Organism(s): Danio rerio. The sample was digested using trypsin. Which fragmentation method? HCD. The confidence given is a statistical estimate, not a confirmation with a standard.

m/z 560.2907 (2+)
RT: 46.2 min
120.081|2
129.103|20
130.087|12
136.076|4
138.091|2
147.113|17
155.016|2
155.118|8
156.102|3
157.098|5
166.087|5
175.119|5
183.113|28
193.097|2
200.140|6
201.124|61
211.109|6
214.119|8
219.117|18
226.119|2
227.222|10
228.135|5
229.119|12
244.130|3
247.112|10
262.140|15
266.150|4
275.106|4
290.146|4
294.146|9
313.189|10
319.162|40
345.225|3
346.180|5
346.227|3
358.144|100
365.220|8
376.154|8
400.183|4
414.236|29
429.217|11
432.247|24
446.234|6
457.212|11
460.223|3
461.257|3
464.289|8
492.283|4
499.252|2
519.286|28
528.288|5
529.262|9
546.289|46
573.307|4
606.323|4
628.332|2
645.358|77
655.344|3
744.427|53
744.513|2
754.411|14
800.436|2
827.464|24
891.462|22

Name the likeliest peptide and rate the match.
1) EVM(ox)VVNIGDK - confident

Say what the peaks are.
129.103 [y_1-18], 130.087 [y_1-17], 147.113 [y_1], 200.140 [int(NI-28)], 201.124 [a_2], 211.109 [b_2-18], 214.119 [int(VN)], 219.117 [int(VM(ox)-28)], 228.135 [int(NI)], 229.119 [b_2], 244.130 [y_2-18], 247.112 [int(VM(ox))], 262.140 [y_2], 313.189 [int(VVN)], 319.162 [y_3], 346.180 [int(VM(ox)V)], 358.144 [b_3-18], 376.154 [b_3], 400.183 [int(NIGD)], 414.236 [y_4-18], 432.247 [y_4], 446.234 [y_8^2+], 457.212 [b_4-18], 460.223 [int(M(ox)VVN)], 528.288 [p-64^2+], 529.262 [y_5-17], 546.289 [y_5], 628.332 [y_6-17], 645.358 [y_6], 744.427 [y_7], 827.464 [y_8-64], 891.462 [y_8]

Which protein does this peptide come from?
ATP synthase subunit gamma (atp5f1c, A0A8M1P526), residues 122 to 131.

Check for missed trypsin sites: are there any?
No missed sites.